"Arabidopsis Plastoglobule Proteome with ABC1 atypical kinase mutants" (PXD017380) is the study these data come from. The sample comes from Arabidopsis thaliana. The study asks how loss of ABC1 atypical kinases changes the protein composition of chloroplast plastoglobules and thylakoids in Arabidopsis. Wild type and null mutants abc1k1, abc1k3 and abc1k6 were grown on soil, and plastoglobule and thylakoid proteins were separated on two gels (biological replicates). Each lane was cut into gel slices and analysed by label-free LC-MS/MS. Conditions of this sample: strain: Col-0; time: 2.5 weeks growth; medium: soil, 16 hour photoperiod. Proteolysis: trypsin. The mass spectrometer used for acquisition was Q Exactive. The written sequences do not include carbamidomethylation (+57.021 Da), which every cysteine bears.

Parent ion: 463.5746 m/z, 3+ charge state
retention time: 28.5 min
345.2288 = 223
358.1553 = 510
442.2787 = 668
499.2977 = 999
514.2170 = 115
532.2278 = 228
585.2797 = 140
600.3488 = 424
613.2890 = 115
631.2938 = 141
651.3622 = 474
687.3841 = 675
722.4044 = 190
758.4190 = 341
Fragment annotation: y3+ +GIR (345.23) | y4+ +P (442.28) | y5+ +G (499.30) | y6+ +T (600.35) | y7+ +S (687.38) | y8+ +A (758.42) | b5+ (532.23) | b6+ +V (631.29) | b5-H2O+ (514.22) | b6-H2O+ (613.29)
Match: SSVEEVASTGPGIR, 99%
Mods: none
Monoisotopic mass: 1387.6943 Da
Cleavages seen: 7 of 13
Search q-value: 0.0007
Neutral mass: 1387.702 Da
Order taken from the database: S1-E5, G12-R14